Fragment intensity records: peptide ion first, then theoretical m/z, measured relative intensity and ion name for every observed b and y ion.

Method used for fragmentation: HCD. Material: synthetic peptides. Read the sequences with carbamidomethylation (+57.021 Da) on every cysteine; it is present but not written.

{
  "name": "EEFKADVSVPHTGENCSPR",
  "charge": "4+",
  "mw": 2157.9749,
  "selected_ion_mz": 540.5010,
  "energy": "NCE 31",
  "MZ": [175.119,180.106,259.092,260.121,272.172,317.142,359.204,519.234,529.228,577.754,585.281,605.293,620.304,627.288,633.277,634.304,662.295,670.804,677.318,720.320,777.852,813.370,819.341,906.420,920.389,1057.448,1154.501],
  "ab": [12.78,0.95,2.03,6.10,36.87,1.80,34.84,16.21,22.51,100.00,6.70,2.58,2.61,6.58,6.92,11.74,14.12,20.20,3.84,9.45,1.81,8.24,13.01,4.76,23.34,2.23,7.48],
  "assignment": ["y1","y3(2+)","b2","y4(2+)","y2","y5(2+)","y3","y4","y9(2+)","y10(2+)","y16(3+)","b5","b11(2+)","y11(2+)","y5","y17(3+)","b18(3+)","y12(2+)","y18(3+)","b6","y14(2+)","y15(2+)","y7","b8","y8","y9","y10"]
}

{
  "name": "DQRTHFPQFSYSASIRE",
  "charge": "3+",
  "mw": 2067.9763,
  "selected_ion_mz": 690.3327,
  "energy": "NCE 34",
  "MZ": [148.060,244.093,304.162,319.654,393.188,400.194,417.246,441.714,501.242,504.278,505.744,575.315,579.278,622.794,638.300,642.815,662.347,716.349,785.369,825.410,912.442,913.453,1010.480,1059.510,1187.569,1284.622],
  "ab": [20.30,5.08,5.15,43.04,35.86,5.92,4.35,25.98,8.72,13.60,60.84,27.51,9.69,6.00,83.25,24.99,69.68,5.83,100.00,45.58,85.79,27.88,7.91,79.83,20.94,23.18],
  "assignment": ["y1","b2","y2","b5(2+)","b6(2+)","b3","y3","b7(2+)","b4","y4","b8(2+)","y5","b9(2+)","b10(2+)","b5","y11(2+)","y6","y12(2+)","b6","y7","y8","y15(2+)","b8","y9","y10","y11"]
}

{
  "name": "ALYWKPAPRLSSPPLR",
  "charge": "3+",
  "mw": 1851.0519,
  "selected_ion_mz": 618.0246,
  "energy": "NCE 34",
  "MZ": [175.119,185.128,288.203,348.192,482.309,511.809,534.271,547.327,595.854,656.373,659.901,685.883,752.941,769.457,834.473,891.015],
  "ab": [11.84,8.48,0.71,7.00,1.54,2.74,1.70,2.45,100.00,1.56,39.06,1.45,40.21,2.08,31.69,1.05],
  "assignment": ["y1","b2","y2","b3","y4","y9(2+)","b4","y10(2+)","y11(2+)","y6","y12(2+)","b12(2+)","y13(2+)","y7","y14(2+)","y15(2+)"]
}

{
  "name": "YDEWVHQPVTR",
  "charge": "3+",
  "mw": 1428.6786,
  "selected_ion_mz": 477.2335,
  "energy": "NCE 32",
  "MZ": [175.119,236.648,276.167,279.098,369.206,375.235,408.140,415.677,418.741,472.288,479.706,511.780,576.301,594.219,600.346,633.815,693.288,737.405,830.347,836.474,1022.553],
  "ab": [9.37,3.21,7.06,21.40,43.41,4.26,5.22,0.37,15.94,100.00,0.30,15.27,13.66,1.41,45.56,31.91,0.62,61.67,0.96,19.20,2.75],
  "assignment": ["y1","y4(2+)","y2","b2","y6(2+)","y3","b3","b6(2+)","y7(2+)","y4","b7(2+)","y8(2+)","y9(2+)","b4","y5","y10(2+)","b5","y6","b6","y7","y8"]
}

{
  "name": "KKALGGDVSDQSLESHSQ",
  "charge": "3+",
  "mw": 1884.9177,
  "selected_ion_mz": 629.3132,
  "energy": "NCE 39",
  "MZ": [129.102,147.076,234.108,257.197,328.234,335.698,350.667,371.167,385.232,428.748,441.318,458.199,486.261,498.340,550.291,555.361,587.242,670.388,700.326,787.358,856.489,915.417,971.516,1030.444,1117.476],
  "ab": [59.28,25.07,33.45,29.76,17.20,34.13,2.62,86.87,7.37,6.27,29.27,76.51,17.19,8.12,3.09,9.64,65.48,100.00,40.36,51.03,15.34,4.00,20.70,5.98,7.40],
  "assignment": ["b2(2+)","y1","y2","b2","b3","b7(2+)","y6(2+)","y3","b8(2+)","b9(2+)","b4","y4","b10(2+)","b5","b11(2+)","b6","y5","b7","y6","y7","b9","y8","b10","y9","y10"]
}

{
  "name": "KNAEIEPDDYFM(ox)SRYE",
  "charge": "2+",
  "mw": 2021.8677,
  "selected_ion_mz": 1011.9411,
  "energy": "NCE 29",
  "MZ": [148.060,243.145,314.182,443.225,467.225,554.257,556.309,669.769,685.352,701.292,848.361,856.883,897.431,938.415,947.894,1012.458,1126.451,1338.531,1467.573,1580.657],
  "ab": [1.39,8.91,7.49,15.69,2.14,7.21,20.03,2.89,33.57,3.22,4.21,4.01,5.84,5.08,1.68,100.00,8.51,30.25,6.65,3.34],
  "assignment": ["y1","b2","b3","b4","y3","y4","b5","y10(2+)","b6","y5","y6","b14(2+)","b8","b15(2+)","y15(2+)","b9","y8","y10","y11","y12"]
}

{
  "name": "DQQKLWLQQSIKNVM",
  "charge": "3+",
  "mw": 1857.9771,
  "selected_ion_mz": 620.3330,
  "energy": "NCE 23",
  "MZ": [150.058,244.093,249.127,372.151,400.208,410.223,456.751,474.253,491.265,520.780,530.795,584.809,604.349,613.330,623.834,628.325,691.381,744.424,748.915,799.410,805.936,808.453,819.439,855.470,912.494,947.498,1040.552],
  "ab": [85.30,21.67,7.62,6.59,9.36,4.53,12.61,12.22,10.97,23.46,7.11,8.69,17.36,7.84,5.58,11.96,31.25,7.21,13.66,26.54,61.72,37.08,34.38,100.00,18.57,8.63,7.42],
  "assignment": ["y1","b2","y2","b3","b6(2+)","y7(2+)","b7(2+)","y8(2+)","y4","b8(2+)","y9(2+)","b9(2+)","y5","b5","y10(2+)","b10(2+)","y6","y12(2+)","b12(2+)","b6","b13(2+)","y13(2+)","y7","b14(2+)","b7","y8","b8"]
}